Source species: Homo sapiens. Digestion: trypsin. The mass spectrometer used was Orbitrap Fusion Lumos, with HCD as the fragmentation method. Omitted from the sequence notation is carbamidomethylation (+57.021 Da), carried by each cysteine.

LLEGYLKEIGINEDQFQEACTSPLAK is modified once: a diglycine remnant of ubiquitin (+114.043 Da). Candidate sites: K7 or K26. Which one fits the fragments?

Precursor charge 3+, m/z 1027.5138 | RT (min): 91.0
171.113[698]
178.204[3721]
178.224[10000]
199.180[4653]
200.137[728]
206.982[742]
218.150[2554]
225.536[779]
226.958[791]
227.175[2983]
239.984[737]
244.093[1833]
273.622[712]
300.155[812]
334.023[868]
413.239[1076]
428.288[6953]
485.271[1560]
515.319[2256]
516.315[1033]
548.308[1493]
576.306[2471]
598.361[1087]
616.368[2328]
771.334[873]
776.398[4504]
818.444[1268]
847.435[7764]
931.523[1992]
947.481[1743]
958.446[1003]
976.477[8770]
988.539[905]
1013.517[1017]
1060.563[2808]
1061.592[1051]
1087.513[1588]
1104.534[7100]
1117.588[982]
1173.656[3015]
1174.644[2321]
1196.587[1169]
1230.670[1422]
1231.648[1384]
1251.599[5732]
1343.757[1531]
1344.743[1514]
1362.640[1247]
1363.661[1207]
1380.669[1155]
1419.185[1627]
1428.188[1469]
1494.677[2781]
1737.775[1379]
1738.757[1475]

Position of the modification: K7. Written out: LLEGYLK(gg)EIGINEDQFQEACTSPLAK. The ion evidence from y8 at 847.435, y9 at 976.477 and y10 at 1104.534 matches a modified K7 and not a modification on K26.

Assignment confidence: very strong, 99%
Peak labels: [(976.48, "y9"), (847.44, "y8"), (1104.53, "y10"), (428.29, "y4"), (1251.60, "y11"), (199.18, "a2"), (776.40, "y7"), (1173.66, "b9"), (227.18, "b2"), (1060.56, "b8"), (1494.68, "y13"), (218.15, "y2"), (576.31, "b5"), (616.37, "y6"), (515.32, "y5"), (931.52, "b7"), (244.09, "internal NE"), (1419.19, "y24-NH3++"), (1087.51, "y10-NH3"), (485.27, "internal LK(gg)E"), (1343.76, "b11"), (548.31, "a5"), (1230.67, "b10"), (1737.78, "y15"), (1362.64, "y12-NH3"), (1196.59, "y20++"), (598.36, "y6-H2O"), (413.24, "b4"), (300.16, "internal LEG"), (171.11, "internal IG")]